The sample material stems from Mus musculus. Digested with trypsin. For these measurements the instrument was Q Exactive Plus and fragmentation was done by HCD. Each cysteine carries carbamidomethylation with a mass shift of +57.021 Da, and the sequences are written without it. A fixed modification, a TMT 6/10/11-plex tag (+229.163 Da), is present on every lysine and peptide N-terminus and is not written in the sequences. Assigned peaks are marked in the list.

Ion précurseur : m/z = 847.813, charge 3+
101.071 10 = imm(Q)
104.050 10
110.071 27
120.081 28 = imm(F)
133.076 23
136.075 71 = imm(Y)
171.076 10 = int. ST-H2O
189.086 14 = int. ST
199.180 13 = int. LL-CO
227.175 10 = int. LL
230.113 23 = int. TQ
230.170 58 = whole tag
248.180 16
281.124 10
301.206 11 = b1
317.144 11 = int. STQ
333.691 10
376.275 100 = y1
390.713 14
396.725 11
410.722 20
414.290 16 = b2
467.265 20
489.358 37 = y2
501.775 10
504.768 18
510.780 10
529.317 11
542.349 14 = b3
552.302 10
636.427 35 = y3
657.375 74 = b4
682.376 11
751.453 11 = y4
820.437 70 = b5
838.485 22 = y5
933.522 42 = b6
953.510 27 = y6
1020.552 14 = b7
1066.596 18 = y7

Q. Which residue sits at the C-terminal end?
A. The residue is lysine (K).

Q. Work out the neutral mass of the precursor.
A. 2540.417 Da, the result of (m/z minus 1.00728) times 3.

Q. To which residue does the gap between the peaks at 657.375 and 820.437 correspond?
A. The peaks are 163.062 apart, matching tyrosine (Y) with residue mass 163.063.

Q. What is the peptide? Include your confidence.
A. AIQDYLSTQLLLDSDFLK (99%)